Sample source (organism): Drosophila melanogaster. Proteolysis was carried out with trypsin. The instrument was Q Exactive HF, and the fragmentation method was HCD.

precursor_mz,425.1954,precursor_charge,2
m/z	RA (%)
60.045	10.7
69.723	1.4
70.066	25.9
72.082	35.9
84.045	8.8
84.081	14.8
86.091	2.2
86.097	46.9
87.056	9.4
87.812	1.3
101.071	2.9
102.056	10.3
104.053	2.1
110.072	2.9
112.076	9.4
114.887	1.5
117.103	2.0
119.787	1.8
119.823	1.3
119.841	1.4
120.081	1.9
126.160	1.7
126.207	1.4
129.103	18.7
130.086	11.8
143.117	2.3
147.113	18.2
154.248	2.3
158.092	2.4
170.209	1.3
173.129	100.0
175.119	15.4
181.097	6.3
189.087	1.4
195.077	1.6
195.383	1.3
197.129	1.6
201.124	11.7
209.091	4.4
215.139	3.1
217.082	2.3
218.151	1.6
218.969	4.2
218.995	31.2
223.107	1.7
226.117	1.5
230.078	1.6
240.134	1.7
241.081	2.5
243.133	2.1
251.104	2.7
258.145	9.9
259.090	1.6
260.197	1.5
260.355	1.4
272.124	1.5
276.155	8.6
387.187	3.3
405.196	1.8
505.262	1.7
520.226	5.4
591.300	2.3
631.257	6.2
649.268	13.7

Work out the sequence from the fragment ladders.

From precursor m/z 425.1954 and charge 2+, the neutral mass comes to 848.376 Da.

Starting from water plus a proton (19.018), the y series reads from the C-terminus:
y1 147.113: +128.095 = K
y2 276.155: +129.042 = E
y3 405.196: +129.041 = E
y4 520.226: +115.030 = D
y5 649.268: +129.042 = E
Final y -> MH+: 200.12 = tentatively L/I + S, or T + V, order unknown

The steps fix (200.12 Da)EDEEK, where a mass stands for residues that they leave open.

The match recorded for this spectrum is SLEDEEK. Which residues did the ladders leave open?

- SL: calculated 200.116, observed 200.12
Total: 848.376 Da calculated, 848.376 Da from the precursor.

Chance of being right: 99%
Identified fragments:
60.05: a1
84.05: imm. E-H2O
84.08: imm. K-NH3
86.10: imm. L/I
102.06: imm. E
129.10: y1-H2O
130.09: y1-NH3
147.11: y1
173.13: a2
201.12: b2
215.14: LE-CO internal
241.08: EE-H2O internal
243.13: LE internal
258.15: y2-H2O
259.09: EE internal
276.16: y2
387.19: y3-H2O
405.20: y3
520.23: y4
631.26: y5-H2O
649.27: y5